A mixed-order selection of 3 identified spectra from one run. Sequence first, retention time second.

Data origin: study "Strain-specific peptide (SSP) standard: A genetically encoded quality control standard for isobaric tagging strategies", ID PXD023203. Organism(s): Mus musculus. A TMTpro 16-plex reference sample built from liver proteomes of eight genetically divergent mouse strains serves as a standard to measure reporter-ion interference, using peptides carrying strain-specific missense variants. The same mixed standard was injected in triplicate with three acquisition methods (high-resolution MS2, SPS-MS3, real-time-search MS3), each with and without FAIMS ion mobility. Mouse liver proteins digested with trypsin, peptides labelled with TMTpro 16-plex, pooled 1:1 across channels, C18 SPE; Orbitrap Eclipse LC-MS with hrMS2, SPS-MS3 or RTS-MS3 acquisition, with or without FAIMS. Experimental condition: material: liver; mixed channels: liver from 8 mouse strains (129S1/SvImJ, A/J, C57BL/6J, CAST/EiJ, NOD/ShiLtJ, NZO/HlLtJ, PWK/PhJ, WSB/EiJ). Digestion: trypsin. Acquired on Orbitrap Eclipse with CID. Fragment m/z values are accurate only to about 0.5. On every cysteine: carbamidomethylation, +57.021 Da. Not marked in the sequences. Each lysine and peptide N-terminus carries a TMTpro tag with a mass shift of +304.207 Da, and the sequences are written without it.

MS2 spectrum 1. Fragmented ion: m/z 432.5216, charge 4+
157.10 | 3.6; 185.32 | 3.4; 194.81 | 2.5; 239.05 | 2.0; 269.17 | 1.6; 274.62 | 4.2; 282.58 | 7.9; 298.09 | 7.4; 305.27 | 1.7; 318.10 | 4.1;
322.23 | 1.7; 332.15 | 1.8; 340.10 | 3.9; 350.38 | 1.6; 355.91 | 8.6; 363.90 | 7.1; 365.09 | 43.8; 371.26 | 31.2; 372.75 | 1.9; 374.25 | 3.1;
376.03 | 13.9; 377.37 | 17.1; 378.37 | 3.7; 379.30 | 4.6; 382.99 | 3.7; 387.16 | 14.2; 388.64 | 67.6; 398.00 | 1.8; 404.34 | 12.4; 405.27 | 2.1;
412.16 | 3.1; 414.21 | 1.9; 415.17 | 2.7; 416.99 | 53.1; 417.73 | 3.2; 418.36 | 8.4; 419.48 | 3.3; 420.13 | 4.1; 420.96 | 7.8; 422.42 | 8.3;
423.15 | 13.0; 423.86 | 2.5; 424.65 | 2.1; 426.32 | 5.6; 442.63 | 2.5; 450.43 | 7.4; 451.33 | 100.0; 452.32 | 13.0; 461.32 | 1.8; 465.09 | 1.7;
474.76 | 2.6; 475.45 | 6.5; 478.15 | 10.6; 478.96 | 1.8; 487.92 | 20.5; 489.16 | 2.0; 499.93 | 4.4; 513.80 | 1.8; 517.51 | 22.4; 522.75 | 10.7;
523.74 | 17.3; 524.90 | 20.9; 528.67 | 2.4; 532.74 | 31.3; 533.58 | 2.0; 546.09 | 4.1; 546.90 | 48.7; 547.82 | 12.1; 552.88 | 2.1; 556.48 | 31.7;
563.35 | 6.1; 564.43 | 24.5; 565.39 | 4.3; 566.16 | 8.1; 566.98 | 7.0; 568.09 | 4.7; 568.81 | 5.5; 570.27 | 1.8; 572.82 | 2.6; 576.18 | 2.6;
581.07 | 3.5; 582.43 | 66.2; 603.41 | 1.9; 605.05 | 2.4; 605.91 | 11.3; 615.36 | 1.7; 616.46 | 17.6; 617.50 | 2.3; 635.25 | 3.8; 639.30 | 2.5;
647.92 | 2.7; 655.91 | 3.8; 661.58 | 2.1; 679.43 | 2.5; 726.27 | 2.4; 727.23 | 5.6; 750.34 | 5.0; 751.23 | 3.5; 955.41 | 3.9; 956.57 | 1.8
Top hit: IVVHMAHALK
Estimated confidence: 99%
Identified fragments:
365.09	b7 3+
371.26	y7 3+
377.37	b4 2+
387.16	y4 2+
388.64	b8 3+
404.34	y8 3+
418.36	b1
419.48	b1 isotope
422.42	y5 2+
451.33	y1
452.32	y1 isotope
478.15	b6 2+
487.92	y6 2+
517.51	b2
546.90	b7 2+
556.48	y7 2+
564.43	y2
565.39	y2 isotope
582.43	b8 2+
605.91	y8 2+
616.46	b3
Elution time: 75.4 minutes

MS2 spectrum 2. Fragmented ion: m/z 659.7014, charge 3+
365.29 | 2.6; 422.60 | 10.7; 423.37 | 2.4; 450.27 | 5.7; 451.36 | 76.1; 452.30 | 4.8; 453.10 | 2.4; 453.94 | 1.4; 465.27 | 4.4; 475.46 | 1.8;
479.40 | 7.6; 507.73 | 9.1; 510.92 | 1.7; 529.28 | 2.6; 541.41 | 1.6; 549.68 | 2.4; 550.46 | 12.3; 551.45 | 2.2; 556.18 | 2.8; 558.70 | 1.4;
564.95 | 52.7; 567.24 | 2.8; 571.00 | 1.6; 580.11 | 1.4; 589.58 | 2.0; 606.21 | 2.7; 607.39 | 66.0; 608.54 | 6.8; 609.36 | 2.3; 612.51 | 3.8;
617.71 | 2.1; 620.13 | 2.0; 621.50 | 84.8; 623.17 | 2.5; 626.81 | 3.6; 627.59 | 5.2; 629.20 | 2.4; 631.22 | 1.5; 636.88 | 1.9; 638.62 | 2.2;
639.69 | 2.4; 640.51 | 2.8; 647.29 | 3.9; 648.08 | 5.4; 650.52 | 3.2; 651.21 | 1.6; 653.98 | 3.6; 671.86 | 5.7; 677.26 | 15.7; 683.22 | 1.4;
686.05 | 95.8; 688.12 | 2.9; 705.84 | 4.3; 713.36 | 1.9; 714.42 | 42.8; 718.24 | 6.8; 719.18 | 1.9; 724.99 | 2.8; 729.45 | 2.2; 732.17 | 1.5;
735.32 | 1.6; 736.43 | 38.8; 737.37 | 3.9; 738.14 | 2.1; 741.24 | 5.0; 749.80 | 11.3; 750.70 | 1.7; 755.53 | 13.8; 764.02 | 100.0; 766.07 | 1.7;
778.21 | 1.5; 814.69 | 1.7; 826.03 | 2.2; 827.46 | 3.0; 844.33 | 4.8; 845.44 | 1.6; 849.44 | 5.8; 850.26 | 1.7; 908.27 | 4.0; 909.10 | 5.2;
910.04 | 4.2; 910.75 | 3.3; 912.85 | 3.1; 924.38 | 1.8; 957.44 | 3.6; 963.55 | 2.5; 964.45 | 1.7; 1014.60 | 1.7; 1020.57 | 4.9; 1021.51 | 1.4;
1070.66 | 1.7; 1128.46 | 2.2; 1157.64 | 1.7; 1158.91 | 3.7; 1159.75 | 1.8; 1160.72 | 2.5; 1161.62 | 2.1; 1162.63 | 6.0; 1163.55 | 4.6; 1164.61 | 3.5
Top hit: SHAEDLGNLEGVK
Estimated confidence: 99%
Identified fragments:
422.60	b5 2+
451.36	y1
452.30	y1 isotope
507.73	b7 2+
529.28	b2
550.46	y2
551.45	y2 isotope
564.95	b8 2+
607.39	y3
608.54	y3 isotope
621.50	b9 2+
677.26	b10-H2O 2+ or b10-NH3 2+
686.05	b10 2+
714.42	b11 2+
729.45	b4
736.43	y4
737.37	y4 isotope
764.02	b12 2+
844.33	b5
845.44	b5 isotope
849.44	y5
850.26	y5 isotope
957.44	b6
963.55	y6
964.45	y6 isotope
1020.57	y7
1021.51	y7 isotope
1128.46	b8
Elution time: 56.8 minutes

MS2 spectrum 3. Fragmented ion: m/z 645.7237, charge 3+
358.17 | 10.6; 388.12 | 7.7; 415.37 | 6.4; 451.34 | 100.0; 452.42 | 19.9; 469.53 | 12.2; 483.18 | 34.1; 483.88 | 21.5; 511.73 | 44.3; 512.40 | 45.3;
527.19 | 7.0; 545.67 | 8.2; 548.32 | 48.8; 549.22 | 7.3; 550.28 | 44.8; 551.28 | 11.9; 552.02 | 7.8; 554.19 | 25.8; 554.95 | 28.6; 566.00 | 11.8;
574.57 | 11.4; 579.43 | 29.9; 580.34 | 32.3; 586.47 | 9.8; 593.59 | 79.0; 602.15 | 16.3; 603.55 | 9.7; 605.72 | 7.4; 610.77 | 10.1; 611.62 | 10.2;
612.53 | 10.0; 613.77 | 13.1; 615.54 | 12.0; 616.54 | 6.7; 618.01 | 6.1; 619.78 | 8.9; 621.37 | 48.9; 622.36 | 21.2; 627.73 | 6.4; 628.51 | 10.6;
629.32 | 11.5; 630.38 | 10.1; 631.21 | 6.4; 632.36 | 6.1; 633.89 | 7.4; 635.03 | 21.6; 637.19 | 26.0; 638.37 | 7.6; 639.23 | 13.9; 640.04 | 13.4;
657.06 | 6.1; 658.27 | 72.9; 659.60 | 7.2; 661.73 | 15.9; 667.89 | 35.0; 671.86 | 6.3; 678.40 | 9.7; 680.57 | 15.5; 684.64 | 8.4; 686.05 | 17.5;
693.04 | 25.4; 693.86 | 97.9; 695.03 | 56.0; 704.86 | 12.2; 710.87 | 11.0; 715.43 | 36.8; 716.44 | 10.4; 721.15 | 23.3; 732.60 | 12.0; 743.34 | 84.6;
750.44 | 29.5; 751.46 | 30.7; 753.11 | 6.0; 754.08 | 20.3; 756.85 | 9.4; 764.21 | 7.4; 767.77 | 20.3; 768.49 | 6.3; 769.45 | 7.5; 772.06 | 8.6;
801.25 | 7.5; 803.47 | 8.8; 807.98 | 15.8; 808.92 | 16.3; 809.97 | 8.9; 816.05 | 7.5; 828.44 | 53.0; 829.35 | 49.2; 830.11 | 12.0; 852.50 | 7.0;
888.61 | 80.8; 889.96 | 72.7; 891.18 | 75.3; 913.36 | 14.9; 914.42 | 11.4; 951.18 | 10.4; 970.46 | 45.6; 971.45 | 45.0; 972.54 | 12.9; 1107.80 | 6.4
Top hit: PTVILHGYEAVK
Estimated confidence: 99%
Identified fragments:
451.34	y1
452.42	y1 isotope
483.18	b6 2+
511.73	b7 2+
550.28	y2
551.28	y2 isotope
554.19	y7 2+
593.59	b8 2+
610.77	y8 2+
621.37	y3
622.36	y3 isotope
693.86	b10 2+
715.43	b4
716.44	b4 isotope
743.34	b11 2+
750.44	y4
828.44	b5
913.36	y5
970.46	y6
Elution time: 83.7 minutes